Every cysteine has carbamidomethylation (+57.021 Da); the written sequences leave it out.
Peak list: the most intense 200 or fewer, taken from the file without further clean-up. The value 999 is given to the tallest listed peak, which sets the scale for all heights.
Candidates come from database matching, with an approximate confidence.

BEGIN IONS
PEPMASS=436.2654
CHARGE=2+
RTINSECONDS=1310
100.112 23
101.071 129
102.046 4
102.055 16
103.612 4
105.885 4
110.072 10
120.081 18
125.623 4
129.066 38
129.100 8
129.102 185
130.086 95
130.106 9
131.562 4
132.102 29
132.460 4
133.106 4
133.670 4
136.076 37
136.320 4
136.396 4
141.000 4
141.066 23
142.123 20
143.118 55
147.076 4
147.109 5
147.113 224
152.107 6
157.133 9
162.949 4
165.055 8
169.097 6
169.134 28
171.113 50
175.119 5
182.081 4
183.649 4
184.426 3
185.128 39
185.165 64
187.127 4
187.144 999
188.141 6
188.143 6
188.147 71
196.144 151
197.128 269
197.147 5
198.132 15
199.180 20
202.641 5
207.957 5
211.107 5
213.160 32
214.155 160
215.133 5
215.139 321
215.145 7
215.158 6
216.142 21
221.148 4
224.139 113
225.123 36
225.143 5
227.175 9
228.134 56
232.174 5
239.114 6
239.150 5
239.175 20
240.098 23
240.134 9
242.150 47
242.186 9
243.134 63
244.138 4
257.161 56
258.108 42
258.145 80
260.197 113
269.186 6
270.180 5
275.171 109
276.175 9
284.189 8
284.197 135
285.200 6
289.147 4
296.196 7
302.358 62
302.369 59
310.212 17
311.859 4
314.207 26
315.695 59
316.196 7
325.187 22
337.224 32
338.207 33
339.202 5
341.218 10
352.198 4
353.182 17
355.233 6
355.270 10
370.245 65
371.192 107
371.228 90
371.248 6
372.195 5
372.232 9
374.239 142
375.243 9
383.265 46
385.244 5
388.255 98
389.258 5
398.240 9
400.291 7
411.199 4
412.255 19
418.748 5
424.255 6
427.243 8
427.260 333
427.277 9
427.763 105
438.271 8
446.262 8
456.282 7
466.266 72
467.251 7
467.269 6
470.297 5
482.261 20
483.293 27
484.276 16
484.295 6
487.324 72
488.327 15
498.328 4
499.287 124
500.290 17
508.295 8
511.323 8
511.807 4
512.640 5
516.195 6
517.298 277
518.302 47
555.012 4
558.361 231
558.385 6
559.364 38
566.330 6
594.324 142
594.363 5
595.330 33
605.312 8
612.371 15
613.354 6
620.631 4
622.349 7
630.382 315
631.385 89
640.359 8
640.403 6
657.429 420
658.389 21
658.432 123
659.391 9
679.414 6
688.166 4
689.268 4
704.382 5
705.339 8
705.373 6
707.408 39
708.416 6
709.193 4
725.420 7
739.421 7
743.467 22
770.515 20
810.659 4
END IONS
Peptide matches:
* QLLEQLK 85%
* QLIEQLK 10%
Mass alone cannot separate the I and L versions.
Modifications: none; Molecular formula: C39H70N10O12; Error: -1.4 ppm; Explained intensity: 41%; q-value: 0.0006; Order not shown by the fragments: none
Fragment annotation (top candidate): [(101.071, "a1"), (102.055, "imm. E"), (129.102, "y1-H2O"), (130.086, "y1-NH3"), (130.106, "y1-H2O 13C"), (147.113, "y1"), (214.155, "a2"), (224.139, "b2-H2O"), (225.123, "b2-NH3"), (225.143, "b2-H2O 13C"), (242.150, "b2"), (242.186, "y2-H2O"), (260.197, "y2"), (315.695, "y5++"), (316.196, "y5++ 13C"), (337.224, "b3-H2O"), (338.207, "b3-NH3"), (353.182, "int LEQ-H2O"), (355.233, "b3"), (370.245, "y3-H2O"), (371.192, "int LEQ"), (371.228, "y3-NH3"), (371.248, "y3-H2O 13C"), (372.195, "int LEQ 13C"), (372.232, "y3-NH3 13C"), (388.255, "y3"), (389.258, "y3 13C"), (427.260, "precursor-H2O++"), (427.763, "precursor-H2O++ 13C"), (456.282, "a4"), (466.266, "b4-H2O"), (467.251, "b4-NH3"), (467.269, "b4-H2O 13C"), (484.276, "b4"), (499.287, "y4-H2O"), (500.290, "y4-H2O 13C"), (517.298, "y4"), (518.302, "y4 13C"), (594.324, "b5-H2O"), (595.330, "b5-H2O 13C"), (612.371, "y5-H2O"), (613.354, "y5-NH3"), (630.382, "y5"), (631.385, "y5 13C"), (707.408, "b6-H2O"), (708.416, "b6-H2O 13C"), (725.420, "b6"), (743.467, "y6")]
Likely also present: TLVAIVQK, 2+, precursor 436.28. Ions: b2 215.139, y2 275.171, b3 314.207, y3 374.239, b4 385.244, y4 487.324, b5 498.328, y5 558.361, y6 657.429, y7 770.515

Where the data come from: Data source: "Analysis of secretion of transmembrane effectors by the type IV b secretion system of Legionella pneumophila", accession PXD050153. This sample is of Legionella pneumophila origin. The study asks how transmembrane-domain effectors of Legionella pneumophila are secreted by the type IVb (Dot/Icm) secretion system. Bacterial crude membranes were separated on a sucrose density gradient into 12 fractions, and fractions were analysed by in-gel digestion and LC-MS/MS to profile effector localisation. Some inner membrane samples were urea-extracted before analysis. Proteolysis: trypsin. The peptide ions were fragmented by HCD; the mass spectrometer was Q Exactive.